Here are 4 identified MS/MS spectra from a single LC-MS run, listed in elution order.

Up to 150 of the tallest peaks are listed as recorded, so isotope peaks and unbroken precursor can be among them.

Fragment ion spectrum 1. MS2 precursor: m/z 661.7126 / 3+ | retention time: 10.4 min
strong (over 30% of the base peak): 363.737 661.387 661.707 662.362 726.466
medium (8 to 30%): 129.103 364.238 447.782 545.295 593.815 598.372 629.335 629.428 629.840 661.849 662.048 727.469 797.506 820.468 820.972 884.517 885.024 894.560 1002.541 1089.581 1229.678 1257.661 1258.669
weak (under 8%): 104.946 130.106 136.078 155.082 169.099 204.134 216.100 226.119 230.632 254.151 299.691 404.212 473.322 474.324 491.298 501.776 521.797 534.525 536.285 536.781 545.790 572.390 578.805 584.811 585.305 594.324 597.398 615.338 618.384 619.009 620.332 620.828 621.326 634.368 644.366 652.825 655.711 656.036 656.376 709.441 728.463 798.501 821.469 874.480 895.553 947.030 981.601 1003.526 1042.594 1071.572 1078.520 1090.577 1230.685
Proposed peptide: TNKYRPIESPAPGVVARK
Conf.: 0.90
Residues the ladder does not order: T1-N2, Y4-E8, P12-G13, V15-K18
Assignments: 129.10 is y1-H2O, 130.11 is y1-H2O M+1, 136.08 is Imm-Y, 155.08 is internal-PG, 169.10 is internal-PA, 216.10 is b2, 226.12 is internal-APG, 254.15 is internal-PGV, 363.74 is y7^2+, 364.24 is y7^2+ M+1, 447.78 is y9^2+, 473.32 is y4, 474.32 is y4 M+1, 491.30 is y10^2+, 501.78 is b8^2+, 536.29 is b9-H2O^2+, 536.78 is b9-NH3^2+, 545.30 is b9^2+, 572.39 is y5, 584.81 is b10-H2O^2+, 585.31 is b10-NH3^2+, 593.82 is b10^2+, 620.33 is b11-H2O^2+, 620.83 is b11-NH3^2+, 621.33 is b11-NH3^2+ M+1, 629.34 is b11^2+, 629.84 is b11^2+ M+1, 655.71 is parent-H2O^3+, 656.04 is parent-NH3^3+, 656.38 is parent-NH3^3+ M+1, 709.44 is y7-NH3, 726.47 is y7, 727.47 is y7 M+1, 797.51 is y8, 820.47 is y15^2+, 820.97 is y15^2+ M+1, 821.47 is y15^2+ M+2, 884.52 is y16^2+, 885.02 is y16^2+ M+1, 894.56 is y9, 981.60 is y10, 1002.54 is b8, 1071.57 is b9-H2O, 1089.58 is b9, 1090.58 is b9 M+1, 1229.68 is a11, 1230.69 is a11 M+1, 1257.66 is b11, 1258.67 is b11 M+1

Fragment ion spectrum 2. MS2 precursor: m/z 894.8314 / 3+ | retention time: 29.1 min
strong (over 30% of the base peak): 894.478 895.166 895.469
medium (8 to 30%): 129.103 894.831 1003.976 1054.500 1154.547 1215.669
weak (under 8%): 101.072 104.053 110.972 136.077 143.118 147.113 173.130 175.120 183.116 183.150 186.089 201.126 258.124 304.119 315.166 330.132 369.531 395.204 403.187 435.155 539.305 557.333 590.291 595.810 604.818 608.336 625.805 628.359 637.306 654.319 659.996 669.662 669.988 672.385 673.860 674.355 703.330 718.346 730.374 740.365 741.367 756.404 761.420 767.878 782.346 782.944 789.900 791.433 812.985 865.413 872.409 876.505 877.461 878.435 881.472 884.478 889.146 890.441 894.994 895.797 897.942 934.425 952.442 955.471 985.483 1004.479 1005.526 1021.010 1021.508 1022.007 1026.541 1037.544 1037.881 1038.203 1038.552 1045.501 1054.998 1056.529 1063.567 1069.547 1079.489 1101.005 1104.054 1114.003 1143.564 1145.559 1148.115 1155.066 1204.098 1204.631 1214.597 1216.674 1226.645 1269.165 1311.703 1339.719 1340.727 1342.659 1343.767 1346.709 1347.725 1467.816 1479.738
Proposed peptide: AWQTLRQPGSTIKPLVDYAPALEK
Conf.: 0.99
Residues the ladder does not order: A1-W2, Q3-Q7, P8-T11, V16-D17, Y18-A19, P20-E23
Assignments: 101.07 is Imm-Q, 129.10 is y1-H2O, 136.08 is Imm-Y, 147.11 is y1, 258.12 is b2, 557.33 is y5, 604.82 is b11-H2O^2+, 608.34 is y11^2+, 672.39 is y12^2+, 782.94 is b14^2+, 791.43 is y7, 884.48 is b7, 889.15 is parent-NH3^3+, 894.83 is parent^3+, 895.17 is parent^3+ M+1, 1005.53 is y9, 1063.57 is b19^2+, 1215.67 is y11, 1216.67 is y11 M+1, 1226.65 is b11, 1339.72 is b12, 1340.73 is b12 M+1, 1343.77 is y12, 1467.82 is b13

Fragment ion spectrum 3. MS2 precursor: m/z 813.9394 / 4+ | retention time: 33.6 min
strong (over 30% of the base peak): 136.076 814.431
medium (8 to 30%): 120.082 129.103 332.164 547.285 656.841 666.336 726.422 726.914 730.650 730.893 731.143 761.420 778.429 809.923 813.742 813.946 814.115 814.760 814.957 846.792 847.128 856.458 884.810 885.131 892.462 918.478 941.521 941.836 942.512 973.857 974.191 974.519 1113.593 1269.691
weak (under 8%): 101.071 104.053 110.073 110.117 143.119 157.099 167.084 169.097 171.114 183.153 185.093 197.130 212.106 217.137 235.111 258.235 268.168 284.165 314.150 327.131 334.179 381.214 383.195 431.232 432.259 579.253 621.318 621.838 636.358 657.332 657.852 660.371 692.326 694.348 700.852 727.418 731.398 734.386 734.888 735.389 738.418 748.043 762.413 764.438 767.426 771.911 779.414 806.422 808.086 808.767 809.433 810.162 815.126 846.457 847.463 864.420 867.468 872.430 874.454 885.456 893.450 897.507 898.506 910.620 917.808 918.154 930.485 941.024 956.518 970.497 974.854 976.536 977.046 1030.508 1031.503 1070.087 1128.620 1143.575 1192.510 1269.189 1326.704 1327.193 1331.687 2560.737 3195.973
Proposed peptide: GIYPAVDPLDSTSRILSPQVLGAEHYQVAR
Conf.: 0.90
Residues the ladder does not order: G1-I2, P8-S17, P18-Q19, G22-H25, Y26-R30
Assignments: 101.07 is Imm-Q, 110.07 is Imm-H, 136.08 is Imm-Y, 143.12 is a2, 171.11 is b2, 334.18 is b3, 431.23 is b4, 621.84 is y11^2+, 636.36 is y5, 734.39 is y13^2+, 734.89 is y13^2+ M+1, 735.39 is y13^2+ M+2, 809.43 is parent-H2O^4+, 846.46 is y23^3+, 846.79 is y23^3+ M+1, 847.13 is y23^3+ M+2, 847.46 is y23^3+ M+3, 884.81 is y24^3+, 917.81 is y25^3+, 941.52 is y26^3+, 973.86 is y27^3+, 974.19 is y27^3+ M+1, 974.52 is y27^3+ M+2, 974.85 is y27^3+ M+3, 1030.51 is y9, 1031.50 is y9 M+1, 1143.58 is y10, 1269.19 is y23^2+, 1269.69 is y23^2+ M+1, 1326.70 is y24^2+

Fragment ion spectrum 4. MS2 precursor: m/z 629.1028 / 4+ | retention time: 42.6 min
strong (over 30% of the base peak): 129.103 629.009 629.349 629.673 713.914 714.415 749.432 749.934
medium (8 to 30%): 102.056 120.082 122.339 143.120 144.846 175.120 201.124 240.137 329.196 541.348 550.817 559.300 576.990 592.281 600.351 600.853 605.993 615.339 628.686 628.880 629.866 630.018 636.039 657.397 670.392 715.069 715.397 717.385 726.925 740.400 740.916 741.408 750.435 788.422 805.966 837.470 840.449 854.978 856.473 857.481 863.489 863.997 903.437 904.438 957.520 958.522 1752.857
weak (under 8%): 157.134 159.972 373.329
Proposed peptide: RTPGFTGADLANLVNEAALLSARR
Conf.: 0.90
Residues the ladder does not order: R1-F5, T6-A8, N12-L13, N15-R23
Assignments: 102.06 is Imm-E, 120.08 is Imm-F, 175.12 is y1, 550.82 is y10^2+, 559.30 is b5, 600.35 is y11^2+, 600.85 is y11^2+ M+1, 713.91 is y13^2+, 714.42 is y13^2+ M+1, 740.92 is y14-NH3^2+, 749.43 is y14^2+, 749.93 is y14^2+ M+1, 750.44 is y14^2+ M+2, 854.98 is y16-NH3^2+, 863.49 is y16^2+, 864.00 is y16^2+ M+1, 903.44 is b9, 904.44 is b9 M+1
Likely co-fragmented peptide: LSVTWELVPGR [z=2] - 201.12 is b2, 329.20 is y3, 541.35 is y5, 670.39 is y6, 856.47 is y7, 957.52 is y8

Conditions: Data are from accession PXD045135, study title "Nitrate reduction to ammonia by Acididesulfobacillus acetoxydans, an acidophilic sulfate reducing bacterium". The analysed material came from Acididesulfobacillus acetoxydans. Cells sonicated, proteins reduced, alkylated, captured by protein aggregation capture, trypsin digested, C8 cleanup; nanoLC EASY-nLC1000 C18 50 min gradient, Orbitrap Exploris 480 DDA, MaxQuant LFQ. The sample: strain: DSM 29876; material: cells; medium: anoxic basal medium with glycerol and yeast extract; time: mid-exponential phase; treatment: sulfate as electron acceptor (20 mM sulfate). Proteins were proteolysed with trypsin. Instrument: Orbitrap Exploris 480 (fragmentation by HCD).